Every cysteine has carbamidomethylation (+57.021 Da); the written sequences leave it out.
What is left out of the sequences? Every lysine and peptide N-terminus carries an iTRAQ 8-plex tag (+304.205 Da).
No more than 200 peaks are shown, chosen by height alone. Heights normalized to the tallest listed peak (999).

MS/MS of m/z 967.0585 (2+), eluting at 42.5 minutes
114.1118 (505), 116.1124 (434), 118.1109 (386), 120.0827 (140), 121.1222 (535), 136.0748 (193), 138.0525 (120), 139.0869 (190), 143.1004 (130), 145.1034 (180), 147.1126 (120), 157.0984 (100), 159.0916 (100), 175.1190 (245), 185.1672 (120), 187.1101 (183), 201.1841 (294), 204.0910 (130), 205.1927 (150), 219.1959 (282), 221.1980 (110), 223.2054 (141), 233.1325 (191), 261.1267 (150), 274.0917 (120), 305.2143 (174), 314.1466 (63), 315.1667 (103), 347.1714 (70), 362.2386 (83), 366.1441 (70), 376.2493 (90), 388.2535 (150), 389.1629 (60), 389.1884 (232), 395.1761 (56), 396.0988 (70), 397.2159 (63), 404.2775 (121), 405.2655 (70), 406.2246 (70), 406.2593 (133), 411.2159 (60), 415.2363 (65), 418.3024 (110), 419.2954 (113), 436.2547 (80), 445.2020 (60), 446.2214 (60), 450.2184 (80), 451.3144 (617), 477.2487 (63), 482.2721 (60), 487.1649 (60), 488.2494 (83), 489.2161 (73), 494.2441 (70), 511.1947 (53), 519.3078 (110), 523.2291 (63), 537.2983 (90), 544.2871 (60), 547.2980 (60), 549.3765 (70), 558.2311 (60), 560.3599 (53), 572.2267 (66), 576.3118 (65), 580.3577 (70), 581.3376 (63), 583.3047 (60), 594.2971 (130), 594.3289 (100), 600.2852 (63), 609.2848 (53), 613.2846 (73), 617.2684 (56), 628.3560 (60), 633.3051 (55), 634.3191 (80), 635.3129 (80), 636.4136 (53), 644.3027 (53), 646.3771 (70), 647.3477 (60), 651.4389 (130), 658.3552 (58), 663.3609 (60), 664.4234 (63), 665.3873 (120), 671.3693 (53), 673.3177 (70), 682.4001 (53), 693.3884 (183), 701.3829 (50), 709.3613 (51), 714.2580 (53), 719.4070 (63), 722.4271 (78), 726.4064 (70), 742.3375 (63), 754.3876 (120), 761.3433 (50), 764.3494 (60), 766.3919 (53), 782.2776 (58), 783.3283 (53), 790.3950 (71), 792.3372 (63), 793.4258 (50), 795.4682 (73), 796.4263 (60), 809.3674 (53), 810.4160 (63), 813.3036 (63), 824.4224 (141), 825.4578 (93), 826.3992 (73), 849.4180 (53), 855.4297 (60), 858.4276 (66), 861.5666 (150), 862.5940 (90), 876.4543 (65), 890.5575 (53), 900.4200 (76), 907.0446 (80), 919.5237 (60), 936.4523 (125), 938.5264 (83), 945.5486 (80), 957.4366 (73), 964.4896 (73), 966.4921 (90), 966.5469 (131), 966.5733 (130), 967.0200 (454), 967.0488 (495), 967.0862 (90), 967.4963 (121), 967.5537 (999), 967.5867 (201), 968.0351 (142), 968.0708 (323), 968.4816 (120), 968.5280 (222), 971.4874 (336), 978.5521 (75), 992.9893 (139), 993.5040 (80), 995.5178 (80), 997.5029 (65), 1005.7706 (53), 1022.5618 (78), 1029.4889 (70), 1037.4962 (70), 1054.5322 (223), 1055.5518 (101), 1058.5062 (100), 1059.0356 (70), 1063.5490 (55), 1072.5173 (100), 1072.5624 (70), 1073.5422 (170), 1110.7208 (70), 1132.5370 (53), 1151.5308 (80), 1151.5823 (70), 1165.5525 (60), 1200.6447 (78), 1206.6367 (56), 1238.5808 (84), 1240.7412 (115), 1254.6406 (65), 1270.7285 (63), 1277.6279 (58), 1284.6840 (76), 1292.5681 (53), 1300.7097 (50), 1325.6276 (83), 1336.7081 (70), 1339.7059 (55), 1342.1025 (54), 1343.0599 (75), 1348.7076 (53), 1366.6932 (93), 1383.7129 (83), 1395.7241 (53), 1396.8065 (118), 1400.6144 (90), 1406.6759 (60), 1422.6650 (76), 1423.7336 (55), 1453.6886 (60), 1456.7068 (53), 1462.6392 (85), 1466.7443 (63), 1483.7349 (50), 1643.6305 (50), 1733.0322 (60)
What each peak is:
ion	m/z
y1	451.3144
y3	651.4389
y5	861.5666
y8	1240.7412
y10	1396.8065
b1	406.2593
b2	537.2983
b3	594.3289
b4	693.3884
b5	824.4224
b6	971.4874
b7	1072.5624
b10	1383.7129
b3-H2O	576.3118
b7-H2O	1054.5322
b8-H2O	1151.5823
prec^2+	967.0488
reporter ion	114.1118
reporter ion	116.1124
reporter ion	118.1109
reporter ion	121.1222
prec^2+ iso1	967.5537
Candidate peptides:
1) TMGVMFTPLTVK: 99%
Mods: only the fixed ones
Calculated mass: 1932.1038 Da
Error: -0.7 ppm
Bond coverage: 10 of 11
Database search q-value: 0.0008
Measured neutral mass: 1932.102 Da
Residues the ladder does not order: P8-L9

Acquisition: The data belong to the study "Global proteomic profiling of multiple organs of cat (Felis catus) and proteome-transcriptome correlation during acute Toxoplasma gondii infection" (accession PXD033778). The biological source of the sample is Felis catus. Conditions of this sample: time: 7 days post-infection. Proteolytic enzyme: trypsin. Spectra were acquired on TripleTOF 5600.